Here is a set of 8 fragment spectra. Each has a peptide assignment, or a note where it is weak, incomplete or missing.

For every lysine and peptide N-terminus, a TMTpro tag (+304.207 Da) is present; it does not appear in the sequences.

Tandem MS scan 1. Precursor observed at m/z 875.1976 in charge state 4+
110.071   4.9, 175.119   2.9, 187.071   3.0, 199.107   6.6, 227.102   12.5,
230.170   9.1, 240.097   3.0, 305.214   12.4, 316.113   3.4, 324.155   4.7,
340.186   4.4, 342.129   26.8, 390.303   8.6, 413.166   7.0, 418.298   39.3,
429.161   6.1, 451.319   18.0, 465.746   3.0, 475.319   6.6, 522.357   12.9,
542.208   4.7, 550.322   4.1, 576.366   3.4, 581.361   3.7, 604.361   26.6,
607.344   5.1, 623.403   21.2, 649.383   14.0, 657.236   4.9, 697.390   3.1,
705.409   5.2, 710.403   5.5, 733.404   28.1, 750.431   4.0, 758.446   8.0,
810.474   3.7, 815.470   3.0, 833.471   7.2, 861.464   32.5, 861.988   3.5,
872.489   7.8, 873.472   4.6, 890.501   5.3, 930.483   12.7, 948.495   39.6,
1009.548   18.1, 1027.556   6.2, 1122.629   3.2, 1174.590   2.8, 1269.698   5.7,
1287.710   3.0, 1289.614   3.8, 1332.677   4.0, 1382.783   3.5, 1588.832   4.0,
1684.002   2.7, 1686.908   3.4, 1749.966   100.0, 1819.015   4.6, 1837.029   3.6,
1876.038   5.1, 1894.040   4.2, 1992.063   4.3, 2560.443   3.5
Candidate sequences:
* IGEEQSPEDAEDGPPELLFIHGGH(ox)TAK 75%
Measured neutral mass: 3496.761 Da
Ions assigned: y1 at 451.319, y2 at 522.357, y3 at 623.403, y5 at 833.471, y6 at 890.501, y7 at 1027.556, y9 at 1287.710, y14 at 1837.029, y15 at 1894.040, b1 at 418.298, b2 at 475.319, b3 at 604.361, b4 at 733.404, b5 at 861.464, b6 at 948.495, b8 at 1174.590, b9 at 1289.614, y4-H2O at 758.446, y5-H2O at 815.470, y6-H2O at 872.489, y6-NH3 at 873.472, y7-H2O at 1009.548, y8-H2O at 1122.629, y9-H2O at 1269.698, y10-H2O at 1382.783, y14-H2O at 1819.015, y15-H2O at 1876.038, y16-NH3 at 1992.063, b6-H2O at 930.483, a1 at 390.303, a3 at 576.366, a4 at 705.409, int GE at 187.071, int PE-CO at 199.107, int PE at 227.102, int GEE at 316.113, int PPE at 324.155, int PEL at 340.186, int PED at 342.129, int PEDA at 413.166, int SPED at 429.161, int PEDAE at 542.208, int PPELL at 550.322, int PEDAED at 657.236, int PPELLF at 697.390, imm(H) at 110.071, whole tag at 305.214

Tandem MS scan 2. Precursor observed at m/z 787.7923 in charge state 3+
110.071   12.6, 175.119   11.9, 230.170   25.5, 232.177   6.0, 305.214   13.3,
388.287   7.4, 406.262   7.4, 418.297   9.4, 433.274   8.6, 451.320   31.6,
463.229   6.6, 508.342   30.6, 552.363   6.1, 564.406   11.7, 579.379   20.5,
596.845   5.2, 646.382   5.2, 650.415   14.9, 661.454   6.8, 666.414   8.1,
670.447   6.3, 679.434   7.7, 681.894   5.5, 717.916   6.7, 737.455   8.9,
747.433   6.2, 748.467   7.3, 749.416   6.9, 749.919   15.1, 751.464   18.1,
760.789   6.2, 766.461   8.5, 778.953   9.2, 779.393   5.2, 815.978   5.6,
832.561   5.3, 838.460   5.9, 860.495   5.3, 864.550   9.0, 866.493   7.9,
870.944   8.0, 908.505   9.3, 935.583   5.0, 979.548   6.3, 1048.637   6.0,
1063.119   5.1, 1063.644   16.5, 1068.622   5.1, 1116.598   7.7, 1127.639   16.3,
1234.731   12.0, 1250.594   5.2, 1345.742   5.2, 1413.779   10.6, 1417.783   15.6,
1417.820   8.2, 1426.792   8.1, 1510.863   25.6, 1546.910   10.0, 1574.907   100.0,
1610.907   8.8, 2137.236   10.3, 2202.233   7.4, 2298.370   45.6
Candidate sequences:
* QM(ox)KN(deam)EVAALTAAGK 99%
Modified residues: oxidation on M2 and deamidation on N4
Share of listed intensity explained: 31%
Measured neutral mass: 2360.355 Da
Ions assigned: y1 at 451.320, y2 at 508.342, y3 at 579.379, y4 at 650.415, y5 at 751.464, y6 at 864.550, y7 at 935.583, y10 at 1234.731, b1 at 433.274, b4 at 1127.639, b7 at 1426.792, b8^2 at 749.416, b9 at 1610.907, b4-CH4SO at 1063.644, b9-CH4SO at 1546.910, p-CH4SO^3 at 766.461, whole tag at 305.214

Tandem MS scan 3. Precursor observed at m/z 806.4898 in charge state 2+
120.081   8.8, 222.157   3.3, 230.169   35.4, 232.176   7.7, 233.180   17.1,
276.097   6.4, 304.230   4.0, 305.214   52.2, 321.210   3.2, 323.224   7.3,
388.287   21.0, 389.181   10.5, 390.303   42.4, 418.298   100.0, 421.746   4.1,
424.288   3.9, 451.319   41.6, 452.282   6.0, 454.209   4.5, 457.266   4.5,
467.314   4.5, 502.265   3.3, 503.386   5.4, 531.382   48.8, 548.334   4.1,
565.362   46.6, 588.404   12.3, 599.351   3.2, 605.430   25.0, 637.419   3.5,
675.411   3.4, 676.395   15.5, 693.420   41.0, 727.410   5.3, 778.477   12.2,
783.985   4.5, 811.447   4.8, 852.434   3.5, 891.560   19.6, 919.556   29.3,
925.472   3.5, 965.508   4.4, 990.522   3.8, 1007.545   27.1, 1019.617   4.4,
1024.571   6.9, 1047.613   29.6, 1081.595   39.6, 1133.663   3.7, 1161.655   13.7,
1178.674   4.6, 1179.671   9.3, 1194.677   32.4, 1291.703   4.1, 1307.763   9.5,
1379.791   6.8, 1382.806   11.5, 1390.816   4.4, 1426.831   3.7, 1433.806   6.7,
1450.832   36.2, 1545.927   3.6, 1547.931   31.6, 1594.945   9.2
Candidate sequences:
* LLGW(diox)IQNK 90%
Modified residues: dioxidation on W4
Share of listed intensity explained: 65%
Measured neutral mass: 1610.965 Da
Ions assigned: y1 at 451.319, y2 at 565.362, y3 at 693.420, y5 at 1024.571, y6 at 1081.595, y7 at 1194.677, b1 at 418.298, b2 at 531.382, b3 at 588.404, b5 at 919.556, b6 at 1047.613, b7 at 1161.655, y2-NH3 at 548.334, y3-H2O at 675.411, y3-NH3 at 676.395, y5-NH3 at 1007.545, a1 at 390.303, a2 at 503.386, a5 at 891.560, a6 at 1019.617, a7 at 1133.663, int GW(diox) at 276.097, int LGW(diox) at 389.181, int LGW(diox)I at 502.265, whole tag at 305.214

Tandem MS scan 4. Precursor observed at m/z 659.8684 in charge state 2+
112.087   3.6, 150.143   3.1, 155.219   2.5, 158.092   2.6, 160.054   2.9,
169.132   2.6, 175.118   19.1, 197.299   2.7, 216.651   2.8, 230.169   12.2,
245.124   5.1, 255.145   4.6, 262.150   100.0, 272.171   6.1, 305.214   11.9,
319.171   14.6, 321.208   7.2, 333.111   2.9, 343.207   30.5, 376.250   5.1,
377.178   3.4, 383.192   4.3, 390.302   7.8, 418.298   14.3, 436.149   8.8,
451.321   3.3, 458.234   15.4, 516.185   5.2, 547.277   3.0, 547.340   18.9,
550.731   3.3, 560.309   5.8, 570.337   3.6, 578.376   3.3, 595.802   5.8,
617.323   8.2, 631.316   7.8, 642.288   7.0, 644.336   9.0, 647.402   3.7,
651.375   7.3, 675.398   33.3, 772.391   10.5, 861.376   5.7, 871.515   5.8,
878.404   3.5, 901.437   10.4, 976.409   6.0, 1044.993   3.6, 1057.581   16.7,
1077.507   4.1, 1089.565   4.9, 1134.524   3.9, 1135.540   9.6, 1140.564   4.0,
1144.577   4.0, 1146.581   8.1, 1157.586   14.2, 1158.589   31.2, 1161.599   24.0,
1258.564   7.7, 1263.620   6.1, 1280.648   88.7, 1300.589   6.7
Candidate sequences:
* IEQPVAN(deam)SR 99%
Modified residues: deamidation on N7
Share of listed intensity explained: 40%
Measured neutral mass: 1317.722 Da
Ions assigned: y1 at 175.118, y2 at 262.150, y3 at 377.178, y5 at 547.277, y6 at 644.336, y7 at 772.391, y8 at 901.437, b1 at 418.298, b2 at 547.340, b3 at 675.398, b5 at 871.515, b7 at 1057.581, y1-NH3 at 158.092, y2-NH3 at 245.124, a1 at 390.302, a3 at 647.402, int PVAN(deam) at 383.192, imm(R-NH3) at 112.087, whole tag at 305.214

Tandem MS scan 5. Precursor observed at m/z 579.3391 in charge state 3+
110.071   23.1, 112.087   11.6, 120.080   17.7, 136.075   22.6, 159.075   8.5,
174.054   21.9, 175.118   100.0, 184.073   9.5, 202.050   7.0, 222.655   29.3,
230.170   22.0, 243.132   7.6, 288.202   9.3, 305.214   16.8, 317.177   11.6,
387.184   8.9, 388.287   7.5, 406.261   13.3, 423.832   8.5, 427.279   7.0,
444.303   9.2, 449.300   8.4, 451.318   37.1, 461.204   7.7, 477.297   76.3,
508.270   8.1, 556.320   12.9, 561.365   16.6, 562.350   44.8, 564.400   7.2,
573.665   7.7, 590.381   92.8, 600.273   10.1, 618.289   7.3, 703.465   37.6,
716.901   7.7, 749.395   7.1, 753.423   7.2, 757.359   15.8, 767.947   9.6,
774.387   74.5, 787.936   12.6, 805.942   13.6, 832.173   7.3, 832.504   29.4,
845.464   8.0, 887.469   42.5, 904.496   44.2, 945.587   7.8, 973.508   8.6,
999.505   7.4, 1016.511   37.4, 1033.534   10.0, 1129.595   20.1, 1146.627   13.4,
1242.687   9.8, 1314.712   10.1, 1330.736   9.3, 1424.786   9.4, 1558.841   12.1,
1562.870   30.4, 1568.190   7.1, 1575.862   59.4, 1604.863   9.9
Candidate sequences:
* TALLELW(diox)ELRR 90%
Modified residues: dioxidation on W7
Share of listed intensity explained: 58%
Measured neutral mass: 1734.995 Da
Ions assigned: y1 at 175.118, y3 at 444.303, y3^2 at 222.655, y6 at 904.496, y7 at 1033.534, y8 at 1146.627, y10 at 1330.736, b1 at 406.261, b2 at 477.297, b3 at 590.381, b4 at 703.465, b5 at 832.504, b6 at 945.587, y3-NH3 at 427.279, y4-NH3 at 556.320, y5-NH3 at 774.387, y6-NH3 at 887.469, y7-NH3 at 1016.511, y7-H2O^2 at 508.270, y8-NH3 at 1129.595, y9-NH3 at 1242.687, a2 at 449.300, p-NH3^3 at 573.665, int LE at 243.132, int ELW(diox) at 461.204, imm(R-NH3) at 112.087, whole tag at 305.214

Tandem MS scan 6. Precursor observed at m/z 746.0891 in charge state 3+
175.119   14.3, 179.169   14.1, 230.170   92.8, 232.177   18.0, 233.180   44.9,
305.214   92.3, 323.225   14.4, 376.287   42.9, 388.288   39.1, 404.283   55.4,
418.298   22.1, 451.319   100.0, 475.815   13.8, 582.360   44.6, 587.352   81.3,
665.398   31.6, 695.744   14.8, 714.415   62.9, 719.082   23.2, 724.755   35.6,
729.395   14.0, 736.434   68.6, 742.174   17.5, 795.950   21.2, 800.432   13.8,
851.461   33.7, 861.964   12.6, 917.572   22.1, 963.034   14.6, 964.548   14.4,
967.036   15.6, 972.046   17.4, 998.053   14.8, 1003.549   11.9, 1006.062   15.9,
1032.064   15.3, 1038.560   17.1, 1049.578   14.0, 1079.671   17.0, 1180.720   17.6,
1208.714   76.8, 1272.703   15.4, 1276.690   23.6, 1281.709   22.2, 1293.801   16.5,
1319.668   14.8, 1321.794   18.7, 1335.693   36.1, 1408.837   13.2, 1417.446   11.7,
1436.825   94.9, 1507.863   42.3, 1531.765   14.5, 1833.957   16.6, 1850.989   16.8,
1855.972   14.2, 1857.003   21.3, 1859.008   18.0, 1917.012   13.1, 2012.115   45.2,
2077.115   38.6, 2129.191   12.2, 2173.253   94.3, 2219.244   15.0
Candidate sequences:
* VKNEELDAM(ox)MK 98%
Modified residues: oxidation on M9
Share of listed intensity explained: 44%
Measured neutral mass: 2235.245 Da
Ions assigned: y1 at 451.319, y2 at 582.360, y3 at 729.395, y4 at 800.432, b1 at 404.283, b3^2 at 475.815, b4 at 1079.671, b5 at 1208.714, b6 at 1321.794, b7 at 1436.825, b8 at 1507.863, y3-CH4SO at 665.398, y4-CH4SO at 736.434, y5-CH4SO at 851.461, y6-CH4SO at 964.548, a1 at 376.287, a5 at 1180.720, a6 at 1293.801, a7 at 1408.837, p-CH4SO^3 at 724.755, whole tag at 305.214

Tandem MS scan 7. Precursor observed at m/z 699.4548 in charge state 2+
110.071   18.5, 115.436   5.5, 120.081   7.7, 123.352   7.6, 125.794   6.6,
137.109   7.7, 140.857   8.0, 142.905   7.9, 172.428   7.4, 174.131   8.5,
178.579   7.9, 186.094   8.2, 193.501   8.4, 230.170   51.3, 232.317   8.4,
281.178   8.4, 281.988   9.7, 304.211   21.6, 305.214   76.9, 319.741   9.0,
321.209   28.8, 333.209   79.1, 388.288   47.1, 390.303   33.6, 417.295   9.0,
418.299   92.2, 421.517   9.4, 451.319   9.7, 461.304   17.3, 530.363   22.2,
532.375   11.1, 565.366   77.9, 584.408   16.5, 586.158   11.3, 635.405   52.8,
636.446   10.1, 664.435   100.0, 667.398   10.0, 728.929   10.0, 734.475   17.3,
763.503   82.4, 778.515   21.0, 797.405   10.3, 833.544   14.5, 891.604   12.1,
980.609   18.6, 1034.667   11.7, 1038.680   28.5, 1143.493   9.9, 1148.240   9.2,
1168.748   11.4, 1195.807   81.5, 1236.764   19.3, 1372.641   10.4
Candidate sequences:
* IFVLGP(ox)K 35%
Measured neutral mass: 1396.895 Da
Ions assigned: y1 at 451.319, y4 at 734.475, y5 at 833.544, y6 at 980.609, b1 at 418.299, b2 at 565.366, b3 at 664.435, a1 at 390.303, a3 at 636.446, imm(F) at 120.081, whole tag at 305.214

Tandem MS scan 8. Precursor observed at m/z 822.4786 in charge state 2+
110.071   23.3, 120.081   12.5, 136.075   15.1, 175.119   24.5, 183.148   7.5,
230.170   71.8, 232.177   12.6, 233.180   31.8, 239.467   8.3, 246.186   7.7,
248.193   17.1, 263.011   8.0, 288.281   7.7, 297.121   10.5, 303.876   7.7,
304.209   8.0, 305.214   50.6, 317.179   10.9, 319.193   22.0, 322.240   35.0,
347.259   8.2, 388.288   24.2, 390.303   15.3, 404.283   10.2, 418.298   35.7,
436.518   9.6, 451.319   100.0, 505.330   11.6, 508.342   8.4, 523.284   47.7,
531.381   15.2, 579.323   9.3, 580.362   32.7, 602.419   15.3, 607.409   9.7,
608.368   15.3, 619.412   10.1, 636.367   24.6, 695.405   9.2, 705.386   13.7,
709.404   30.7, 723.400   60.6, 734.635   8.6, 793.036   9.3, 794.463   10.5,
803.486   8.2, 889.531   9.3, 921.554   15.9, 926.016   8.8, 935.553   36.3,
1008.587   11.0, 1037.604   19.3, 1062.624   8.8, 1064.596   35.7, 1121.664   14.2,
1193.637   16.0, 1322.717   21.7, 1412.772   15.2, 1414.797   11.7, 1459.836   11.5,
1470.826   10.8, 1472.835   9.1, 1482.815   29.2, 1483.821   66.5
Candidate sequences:
* W(diox)LSVLEEK 90%
Modified residues: dioxidation on W1
Share of listed intensity explained: 40%
Measured neutral mass: 1642.943 Da
Ions assigned: y1 at 451.319, y2 at 580.362, y3 at 709.404, y5 at 921.554, y6 at 1008.587, y7 at 1121.664, b1 at 523.284, b2 at 636.367, b3 at 723.400, b5 at 935.553, b6 at 1064.596, b7 at 1193.637, b3-H2O at 705.386, a2 at 608.368, a3 at 695.405, whole tag at 305.214

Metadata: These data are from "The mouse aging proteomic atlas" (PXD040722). The biological source of the sample is Mus musculus. Peptides were generated by digestion with trypsin. Run on Orbitrap Fusion Lumos.